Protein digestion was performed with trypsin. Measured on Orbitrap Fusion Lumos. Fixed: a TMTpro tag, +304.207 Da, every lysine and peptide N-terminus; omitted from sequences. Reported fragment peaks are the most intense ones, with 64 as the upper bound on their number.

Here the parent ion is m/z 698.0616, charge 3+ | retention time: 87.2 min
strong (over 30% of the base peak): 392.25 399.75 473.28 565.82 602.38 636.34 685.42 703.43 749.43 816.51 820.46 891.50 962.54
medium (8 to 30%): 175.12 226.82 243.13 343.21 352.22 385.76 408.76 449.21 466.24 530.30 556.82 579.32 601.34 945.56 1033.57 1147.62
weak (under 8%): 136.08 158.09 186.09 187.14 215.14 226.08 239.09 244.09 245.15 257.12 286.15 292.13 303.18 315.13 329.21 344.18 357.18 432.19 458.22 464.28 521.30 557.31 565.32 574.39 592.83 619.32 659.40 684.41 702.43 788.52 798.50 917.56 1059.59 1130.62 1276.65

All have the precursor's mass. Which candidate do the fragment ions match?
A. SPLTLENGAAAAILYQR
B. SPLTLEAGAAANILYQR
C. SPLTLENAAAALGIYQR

The answer is C.

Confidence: firm, 99%
Fragment assignments:
136.08  Y immonium
158.09  y1-NH3
175.12  y1
186.09  internal NA
187.14  internal LT-CO
215.14  internal LT
226.08  internal EN-H2O
243.13  internal LE
244.09  internal EN
257.12  internal NAA
286.15  y2-NH3
292.13  internal YQ
303.18  y2
315.13  internal ENA
344.18  internal TLE
357.18  internal LEN
392.25  b1
449.21  y3-NH3
458.22  internal TLEN
466.24  y3
574.39  a3
579.32  y4
602.38  b3
619.32  y5-NH3
636.34  y5
685.42  b4-H2O
703.43  b4
749.43  y6
788.52  a5
798.50  b5-H2O
816.51  b5
820.46  y7
891.50  y8
917.56  a6
945.56  b6
962.54  y9
1033.57  y10
1059.59  b7
1147.62  y11
1276.65  y12